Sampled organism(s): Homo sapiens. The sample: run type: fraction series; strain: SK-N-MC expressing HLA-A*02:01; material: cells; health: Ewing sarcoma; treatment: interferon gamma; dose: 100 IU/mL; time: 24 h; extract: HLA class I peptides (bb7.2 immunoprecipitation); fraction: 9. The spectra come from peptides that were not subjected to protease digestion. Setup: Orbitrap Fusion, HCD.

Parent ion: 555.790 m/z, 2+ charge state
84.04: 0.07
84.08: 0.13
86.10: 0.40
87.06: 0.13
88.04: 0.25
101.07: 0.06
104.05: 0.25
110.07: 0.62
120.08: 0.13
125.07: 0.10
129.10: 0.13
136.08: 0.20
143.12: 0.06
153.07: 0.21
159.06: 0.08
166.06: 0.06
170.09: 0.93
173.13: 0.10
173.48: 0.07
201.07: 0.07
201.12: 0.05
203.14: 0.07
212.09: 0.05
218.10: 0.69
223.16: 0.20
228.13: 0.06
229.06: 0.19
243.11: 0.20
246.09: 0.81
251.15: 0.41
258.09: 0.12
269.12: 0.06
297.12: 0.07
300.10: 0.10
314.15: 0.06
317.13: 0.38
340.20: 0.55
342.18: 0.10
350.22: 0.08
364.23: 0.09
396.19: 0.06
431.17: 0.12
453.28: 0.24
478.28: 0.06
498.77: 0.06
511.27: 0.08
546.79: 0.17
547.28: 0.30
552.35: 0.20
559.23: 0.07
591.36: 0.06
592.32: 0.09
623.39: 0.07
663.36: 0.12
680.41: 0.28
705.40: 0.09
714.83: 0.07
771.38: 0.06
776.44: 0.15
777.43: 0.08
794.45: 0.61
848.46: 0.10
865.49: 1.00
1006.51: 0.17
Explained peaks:
203.14 → y2 +LA
340.20 → y3 +H
453.28 → y4 +I
552.35 → y5 +V
623.39 → y6 +A
680.41 → y7 +G
794.45 → y8 +N
865.49 → y9 +A
498.77 → y10++ +M
246.09 → b2 +NM
317.13 → b3 +A
431.17 → b4 +N
559.23 → b6 +GA
771.38 → b8 +VI
511.27 → b10++ +HL
777.43 → y8-NH3
848.46 → y9-NH3
229.06 → b2-NH3
300.10 → b3-NH3
87.06 → a1
218.10 → a2
546.79 → precursor-H2O++
547.28 → precursor-NH3++
223.16 → internal-IH-CO
228.13 → internal-GAV
243.11 → internal-ANG
251.15 → internal-IH
314.15 → internal-ANGA
342.18 → internal-NGAV
350.22 → internal-VIH
364.23 → internal-IHL
86.10 → imm L/I
104.05 → imm M
110.07 → imm H
Call: NMANGAVIHLA
Assignment confidence: 0.99
Formula: C47H79N15O14S
Calculated monoisotopic mass: 1109.5652 Da
Matched intensity: 70%
Backbone bonds with an ion: 10 of 10
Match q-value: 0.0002
Source protein: Splicing factor 3A subunit 1 (SF3A1, Q15459)
Organism: Homo sapiens
Order not fixed by the main ion series: none